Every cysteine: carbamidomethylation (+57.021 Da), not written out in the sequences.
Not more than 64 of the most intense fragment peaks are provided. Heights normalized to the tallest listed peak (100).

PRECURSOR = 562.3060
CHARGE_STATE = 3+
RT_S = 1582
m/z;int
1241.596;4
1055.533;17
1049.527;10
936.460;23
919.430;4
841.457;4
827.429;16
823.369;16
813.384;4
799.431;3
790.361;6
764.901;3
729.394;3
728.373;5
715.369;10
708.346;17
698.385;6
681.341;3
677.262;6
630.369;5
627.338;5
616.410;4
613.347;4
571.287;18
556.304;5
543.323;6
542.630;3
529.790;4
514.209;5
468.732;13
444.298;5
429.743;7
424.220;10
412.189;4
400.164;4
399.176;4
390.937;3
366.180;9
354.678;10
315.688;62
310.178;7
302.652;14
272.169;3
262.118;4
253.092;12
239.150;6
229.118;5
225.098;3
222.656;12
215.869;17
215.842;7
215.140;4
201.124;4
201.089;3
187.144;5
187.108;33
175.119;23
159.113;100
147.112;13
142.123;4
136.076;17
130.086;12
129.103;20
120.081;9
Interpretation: VRELEAELDGEIRR
Conf.: confident, 99%
Molecular formula: C70H121N23O25 | Precursor mass error: +3.4 ppm | Explained intensity: 29% | Bond coverage: 7 of 13 | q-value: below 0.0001 | Observed mass: 1683.896 Da
Peak labels: 175.119 is y1, 222.656 is y3++, 239.150 is b2-NH3, 315.688 is y5++, 429.743 is y7++, 529.790 is y9++, 556.304 is p-H2O+++, 613.347 is y5-NH3, 627.338 is b5, 630.369 is y5, 698.385 is b6, 715.369 is y12++, 728.373 is y6-NH3, 799.431 is a7, 827.429 is b7, 841.457 is y7-NH3, 1055.533 is b9, 1241.596 is b11
Further peaks fit a co-eluting peptide: SVLDHFNYK (2+, m/z 561.78): 147.112 is y1, 187.108 is b2, 310.178 is y2, 424.220 is y3, 571.287 is y4, 708.346 is y5, 813.384 is b7, 823.369 is y6, 936.460 is y7

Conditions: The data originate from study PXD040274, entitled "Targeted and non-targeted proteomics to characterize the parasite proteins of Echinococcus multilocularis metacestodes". Material from Echinococcus multilocularis was analysed. Conditions of this sample: material: metacestode vesicle tissue; method: nanoLC C18, Q Exactive, data-dependent label-free. The protease used was trypsin. For these spectra the fragmentation method was HCD.